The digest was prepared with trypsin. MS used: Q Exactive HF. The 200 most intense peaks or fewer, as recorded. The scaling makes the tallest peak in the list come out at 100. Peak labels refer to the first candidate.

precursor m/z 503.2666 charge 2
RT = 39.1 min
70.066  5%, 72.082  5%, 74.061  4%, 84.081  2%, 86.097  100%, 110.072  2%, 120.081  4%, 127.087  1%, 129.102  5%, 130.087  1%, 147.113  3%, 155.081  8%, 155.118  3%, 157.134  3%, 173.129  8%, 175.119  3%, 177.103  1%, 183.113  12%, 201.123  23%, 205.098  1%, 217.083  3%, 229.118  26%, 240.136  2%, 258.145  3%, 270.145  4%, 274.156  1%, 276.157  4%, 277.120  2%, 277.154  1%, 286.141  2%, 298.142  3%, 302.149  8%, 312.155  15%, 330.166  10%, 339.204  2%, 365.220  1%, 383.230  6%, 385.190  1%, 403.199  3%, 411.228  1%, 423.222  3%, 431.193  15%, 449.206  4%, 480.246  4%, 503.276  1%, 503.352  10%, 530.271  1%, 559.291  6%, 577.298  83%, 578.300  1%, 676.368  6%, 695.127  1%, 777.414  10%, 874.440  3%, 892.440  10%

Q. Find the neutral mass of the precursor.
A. 1004.519 Da. Working: subtract the proton mass 1.00728 from the m/z, then multiply by 2.

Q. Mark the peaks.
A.
y_1 147.113
y_2 276.157
y_3 423.222
y_4 480.246
y_5 577.298
y_6 676.368
y_7 777.414
y_8 892.440
b_2 229.118
b_3 330.166
y_1-H2O 129.102
y_1-NH3 130.087
y_2-H2O 258.145
y_5-H2O 559.291
y_8-H2O 874.440
b_3-H2O 312.155
b_4-H2O 411.228
a_2 201.123
internal-PG-CO 127.087
internal-PG 155.081
internal-GF-CO 177.103
internal-GF 205.098
internal-DT 217.083
internal-FE 277.120
internal-PGF 302.149
internal-PGFE 431.193
imm. P 70.066
imm. V 72.082
imm. T 74.061
imm. K-NH3 84.081
imm. L/I 86.097
imm. F 120.081
y_5 iso1 578.300

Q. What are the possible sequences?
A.
- IDTVPGFEK (99%)

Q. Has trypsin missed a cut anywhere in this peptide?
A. No.